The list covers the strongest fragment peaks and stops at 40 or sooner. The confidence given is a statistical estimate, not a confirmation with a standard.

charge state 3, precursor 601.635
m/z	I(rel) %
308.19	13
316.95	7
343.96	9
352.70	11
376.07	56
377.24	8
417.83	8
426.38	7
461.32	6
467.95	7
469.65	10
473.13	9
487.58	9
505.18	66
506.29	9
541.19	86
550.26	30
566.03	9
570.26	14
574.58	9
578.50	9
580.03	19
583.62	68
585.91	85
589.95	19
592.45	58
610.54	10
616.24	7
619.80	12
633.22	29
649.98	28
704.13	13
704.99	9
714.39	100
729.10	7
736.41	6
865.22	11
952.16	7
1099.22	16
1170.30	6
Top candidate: (tmt)-EVYDESM(ox)AQEK(tmt)
Certainty: 99%
Modifications: a TMT 6/10/11-plex tag on the N-terminus, oxidation on M7 and a TMT 6/10/11-plex tag on K11 | From protein: Protein SNQ2 (SNQ2, P32568) | Location: 476-486 | Taxon: Saccharomyces cerevisiae | Order not shown by the fragments: E1-E5
Fragment matches:
376.07: y1
505.18: y2
633.22: y3
316.95: y3(2+)
704.13: y4
352.70: y4(2+)
426.38: y5(2+)
469.65: y6(2+)
865.22: b5
952.16: b6
1099.22: b7
550.26: b7(2+)
1170.30: b8
585.91: b8(2+)
649.98: b9(2+)
714.39: b10(2+)
616.24: y3-NH3
541.19: b7-H2O(2+)
377.24: y1 M+1
506.29: y2 M+1

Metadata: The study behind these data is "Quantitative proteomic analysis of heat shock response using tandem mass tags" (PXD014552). Taxonomy: Saccharomyces cerevisiae. Reduction (TCEP), alkylation (iodoacetamide), chloroform-methanol cleanup, trypsin digestion, Sep-Pak desalting, TMT 2-plex labelling, basic-pH C18 fractionation into super-fractions, nano-LC C18 on Orbitrap Fusion/Lumos with CID MS2 ion trap and SPS-HCD MS3 (multinotch). Conditions of this sample: run type: fraction series; method: TMT 2-plex, multinotch SPS-MS3, Orbitrap Fusion; fraction: fraction 10. Fragment tolerance: 0.5 m/z.